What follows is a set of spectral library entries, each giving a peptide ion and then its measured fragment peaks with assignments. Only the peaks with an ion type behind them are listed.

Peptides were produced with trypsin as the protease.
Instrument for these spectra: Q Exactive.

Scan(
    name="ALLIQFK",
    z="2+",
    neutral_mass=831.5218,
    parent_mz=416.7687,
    peaks=[(101.071, 8, "imm Q"), (120.081, 30, "imm F"), (129.102, 14, "y1-H2O"), (130.086, 5, "y1-NH3"), (147.112, 10, "y1"), (157.133, 100, "a2"), (185.128, 34, "b2"), (199.180, 14, "int LL-CO"), (227.175, 5, "int LL"), (242.150, 3, "int IQ"), (294.181, 4, "y2"), (355.234, 8, "int LIQ"), (404.229, 11, "y3-H2O"), (405.212, 15, "y3-NH3"), (422.238, 13, "y3"), (535.322, 25, "y4"), (648.407, 29, "y5")]
)
Assignment confidence: almost certain

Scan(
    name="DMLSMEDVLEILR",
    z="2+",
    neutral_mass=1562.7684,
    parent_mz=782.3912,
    peaks=[(104.053, 20, "imm M"), (173.127, 12, "int LS-CO"), (175.118, 29, "y1"), (201.122, 25, "int LS"), (219.079, 100, "a2"), (247.074, 57, "b2"), (360.157, 16, "b3"), (401.285, 14, "y3"), (429.179, 19, "b4-H2O"), (447.187, 15, "b4"), (530.328, 26, "y4"), (643.413, 22, "y5"), (742.478, 12, "y6"), (857.507, 34, "y7"), (986.548, 65, "y8"), (1117.584, 40, "y9"), (1204.617, 91, "y10")]
)
Assignment confidence: almost certain